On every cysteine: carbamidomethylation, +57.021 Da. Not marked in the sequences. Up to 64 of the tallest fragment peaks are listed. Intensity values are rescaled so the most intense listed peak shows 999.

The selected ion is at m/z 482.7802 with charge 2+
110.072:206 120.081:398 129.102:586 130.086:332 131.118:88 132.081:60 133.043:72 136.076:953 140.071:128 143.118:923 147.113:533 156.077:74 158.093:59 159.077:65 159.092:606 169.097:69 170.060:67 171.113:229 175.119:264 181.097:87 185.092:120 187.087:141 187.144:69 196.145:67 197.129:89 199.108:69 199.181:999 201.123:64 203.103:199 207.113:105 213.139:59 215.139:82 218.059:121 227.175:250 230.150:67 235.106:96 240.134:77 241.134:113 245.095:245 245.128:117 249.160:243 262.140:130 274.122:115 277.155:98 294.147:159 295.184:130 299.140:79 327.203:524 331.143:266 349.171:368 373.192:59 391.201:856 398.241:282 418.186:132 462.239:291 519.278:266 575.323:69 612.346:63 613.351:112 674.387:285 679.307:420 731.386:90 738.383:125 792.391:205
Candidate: IIYIAPM[Oxidation]K
Confidence in the match: 99%
Elemental formula: C46H77N9O11S
Calculated mass: 963.5463 Da
Precursor error: -0.5 ppm
Intensity explained: 45%
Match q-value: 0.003
Residues the ladder does not order: none
Peaks accounted for: 199.181 a2, 136.076 imm. Y, 391.201 y3, 129.102 y1-H2O, 147.113 y1, 327.203 y3-CH4SO, 130.086 y1-NH3, 462.239 y4, 674.387 y6-CH4SO, 398.241 y4-CH4SO, 227.175 b2, 294.147 y2, 738.383 y6, 575.323 y5, 230.150 y2-CH4SO, 373.192 y3-H2O

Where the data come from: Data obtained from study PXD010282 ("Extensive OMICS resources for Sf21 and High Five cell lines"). Species in the dataset: Spodoptera frugiperda and Trichoplusia ni. The sample: strain: Sf21; material: cells; extract: tryptic peptides, high pH reversed-phase prefractionated; method: MaxQuant Andromeda peak list, HCD FTMS. Enzymatic digestion was performed using trypsin. Processing: isotope clusters collapsed and converted to charge 1; other peaks left as measured.